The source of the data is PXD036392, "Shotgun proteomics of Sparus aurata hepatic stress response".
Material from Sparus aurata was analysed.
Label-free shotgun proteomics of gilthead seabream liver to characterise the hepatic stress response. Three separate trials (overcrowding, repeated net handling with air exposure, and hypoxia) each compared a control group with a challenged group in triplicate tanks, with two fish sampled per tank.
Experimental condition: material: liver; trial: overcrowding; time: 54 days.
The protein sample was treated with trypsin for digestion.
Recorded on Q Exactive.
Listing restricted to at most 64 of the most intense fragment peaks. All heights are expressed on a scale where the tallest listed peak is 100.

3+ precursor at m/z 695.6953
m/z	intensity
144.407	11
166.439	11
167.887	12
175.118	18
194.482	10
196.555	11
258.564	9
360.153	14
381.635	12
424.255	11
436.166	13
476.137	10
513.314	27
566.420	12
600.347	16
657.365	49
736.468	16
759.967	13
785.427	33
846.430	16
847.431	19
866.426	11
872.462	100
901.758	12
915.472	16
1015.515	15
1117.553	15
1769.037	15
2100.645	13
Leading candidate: RIVGSPFDPTTEQGPQISR
Confidence in the match: probable, 90%
Modifications: none | Elemental formula: C90H145N27O30 | Calculated monoisotopic mass: 2084.0651 Da | Precursor error: -0.5 ppm | From protein: Aldehyde dehydrogenase 1 family, member A2 (ALDH1A2, A0A671YRP8) | Neutral mass: 2084.064 Da
Annotated peaks:
144.407	11	unassigned
166.439	11	unassigned
167.887	12	unassigned
175.118	18	y1
194.482	10	unassigned
196.555	11	unassigned
258.564	9	unassigned
360.153	14	internal-PFD
381.635	12	unassigned
424.255	11	unassigned
436.166	13	unassigned
476.137	10	unassigned
513.314	27	b5
566.420	12	unassigned
600.347	16	y5
657.365	49	y6
736.468	16	unassigned
759.967	13	unassigned
785.427	33	y7
846.430	16	unassigned
847.431	19	unassigned
866.426	11	unassigned
872.462	100	b8
901.758	12	unassigned
915.472	16	unassigned
1015.515	15	y9
1117.553	15	unassigned
1769.037	15	unassigned
2100.645	13	unassigned